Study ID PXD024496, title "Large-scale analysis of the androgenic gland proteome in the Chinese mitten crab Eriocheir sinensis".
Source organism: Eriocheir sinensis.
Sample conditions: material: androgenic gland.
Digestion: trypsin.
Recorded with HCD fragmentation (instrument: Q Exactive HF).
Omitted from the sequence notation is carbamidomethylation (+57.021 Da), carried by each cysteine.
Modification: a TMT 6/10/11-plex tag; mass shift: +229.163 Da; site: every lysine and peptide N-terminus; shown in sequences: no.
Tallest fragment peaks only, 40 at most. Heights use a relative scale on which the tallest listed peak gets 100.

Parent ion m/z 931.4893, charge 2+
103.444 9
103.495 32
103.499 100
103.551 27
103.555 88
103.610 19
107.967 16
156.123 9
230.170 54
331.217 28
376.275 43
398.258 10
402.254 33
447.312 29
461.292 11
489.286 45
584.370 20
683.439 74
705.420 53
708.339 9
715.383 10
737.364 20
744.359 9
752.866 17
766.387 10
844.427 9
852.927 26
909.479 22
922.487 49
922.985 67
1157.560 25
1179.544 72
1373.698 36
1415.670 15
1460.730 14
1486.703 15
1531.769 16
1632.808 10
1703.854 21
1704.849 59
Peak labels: 230.170 -> intact tag | 331.217 -> b1 | 376.275 -> y1 | 402.254 -> b2 | 447.312 -> y2 | 461.292 -> a3 | 489.286 -> b3 | 584.370 -> y3 | 683.439 -> y4 | 708.339 -> b11++ | 715.383 -> b5 | 766.387 -> y12++ | 922.487 -> precursor-H2O++ | 922.985 -> precursor-NH3++ | 1179.544 -> b9 | 1373.698 -> y10 | 1415.670 -> b11 | 1460.730 -> y11 | 1486.703 -> b12 | 1531.769 -> y12
Match: TASPEQAQDVHAK with a sodium ion in place of a proton (+21.982 Da) (unlocalised) [90%]